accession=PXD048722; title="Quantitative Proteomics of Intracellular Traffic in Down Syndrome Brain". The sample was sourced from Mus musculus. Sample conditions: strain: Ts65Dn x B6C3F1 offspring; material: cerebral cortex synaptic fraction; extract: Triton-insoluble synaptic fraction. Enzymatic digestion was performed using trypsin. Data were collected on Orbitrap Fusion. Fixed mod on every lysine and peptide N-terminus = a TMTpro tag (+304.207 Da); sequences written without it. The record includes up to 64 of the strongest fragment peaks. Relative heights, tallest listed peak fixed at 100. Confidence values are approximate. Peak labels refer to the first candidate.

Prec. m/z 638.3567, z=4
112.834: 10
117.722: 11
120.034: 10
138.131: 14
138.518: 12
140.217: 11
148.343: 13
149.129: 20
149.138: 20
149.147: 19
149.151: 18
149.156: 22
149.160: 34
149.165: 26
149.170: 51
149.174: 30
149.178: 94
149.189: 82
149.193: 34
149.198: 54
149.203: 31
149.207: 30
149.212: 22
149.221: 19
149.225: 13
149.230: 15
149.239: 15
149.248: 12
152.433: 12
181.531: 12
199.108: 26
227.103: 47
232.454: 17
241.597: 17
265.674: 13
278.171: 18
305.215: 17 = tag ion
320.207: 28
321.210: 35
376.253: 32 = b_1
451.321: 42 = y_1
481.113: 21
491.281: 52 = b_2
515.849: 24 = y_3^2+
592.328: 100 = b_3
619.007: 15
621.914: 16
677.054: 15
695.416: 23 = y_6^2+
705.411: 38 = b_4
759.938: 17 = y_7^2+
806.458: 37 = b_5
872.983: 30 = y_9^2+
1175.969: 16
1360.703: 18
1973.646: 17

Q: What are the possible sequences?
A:
* ADTLTPEECQQFKK (0.99)

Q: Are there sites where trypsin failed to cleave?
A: Number missed: 1, directly after K13.

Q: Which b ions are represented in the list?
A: b1, b2, b3, b4 and b5.

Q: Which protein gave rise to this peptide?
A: Septin-7 (Septin7, O55131), residues 195 to 208.

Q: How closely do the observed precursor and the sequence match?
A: By calculation the m/z is 638.3568, which means an error of -0.2 ppm.